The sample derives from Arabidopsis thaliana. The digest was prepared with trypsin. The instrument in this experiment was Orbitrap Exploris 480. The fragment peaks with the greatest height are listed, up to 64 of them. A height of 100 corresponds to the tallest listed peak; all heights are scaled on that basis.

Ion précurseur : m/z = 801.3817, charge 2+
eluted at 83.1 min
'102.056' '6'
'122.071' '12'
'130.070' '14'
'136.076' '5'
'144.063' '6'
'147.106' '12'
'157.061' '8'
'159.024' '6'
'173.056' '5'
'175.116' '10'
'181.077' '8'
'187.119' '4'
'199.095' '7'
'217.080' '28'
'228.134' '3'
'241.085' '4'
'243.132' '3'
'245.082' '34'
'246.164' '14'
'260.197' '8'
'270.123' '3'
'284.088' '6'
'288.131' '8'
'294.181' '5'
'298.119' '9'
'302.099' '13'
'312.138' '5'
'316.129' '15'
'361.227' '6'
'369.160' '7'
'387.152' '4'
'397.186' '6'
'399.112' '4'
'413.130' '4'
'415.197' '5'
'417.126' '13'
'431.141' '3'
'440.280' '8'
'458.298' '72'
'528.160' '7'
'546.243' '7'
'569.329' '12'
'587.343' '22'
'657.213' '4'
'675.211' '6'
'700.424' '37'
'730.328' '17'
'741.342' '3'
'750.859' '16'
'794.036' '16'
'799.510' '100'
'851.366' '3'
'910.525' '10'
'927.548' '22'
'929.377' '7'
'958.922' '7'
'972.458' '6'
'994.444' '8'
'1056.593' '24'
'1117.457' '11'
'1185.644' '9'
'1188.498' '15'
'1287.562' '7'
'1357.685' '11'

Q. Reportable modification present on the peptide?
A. Modified: yes (deamidation on Q10).

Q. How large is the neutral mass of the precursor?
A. A neutral mass of 1600.749 Da follows from (m/z − 1.00728) × 2.

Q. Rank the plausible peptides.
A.
- DEGDEEQVLQ[Deamidated]PTIK (99%)

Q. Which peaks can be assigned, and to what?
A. y2 +IK 260.20; y4 +PT 458.30; y5 +Q[Deamidated] 587.34; y6 +L 700.42; y8 +QV 927.55; y9 +E 1056.59; y10 +E 1185.64; y12 +GD 1357.69; b3 +DEG 302.10; b4 +D 417.13; b6 +EE 675.21; y5-H2O 569.33; y8-NH3 910.53; b3-H2O 284.09; b4-H2O 399.11; b5-H2O 528.16; a2 217.08; GD internal 173.06; QV internal 228.13; LQ[Deamidated] internal 243.13; EEQ internal 387.15; EGDE internal 431.14; immonium E 102.06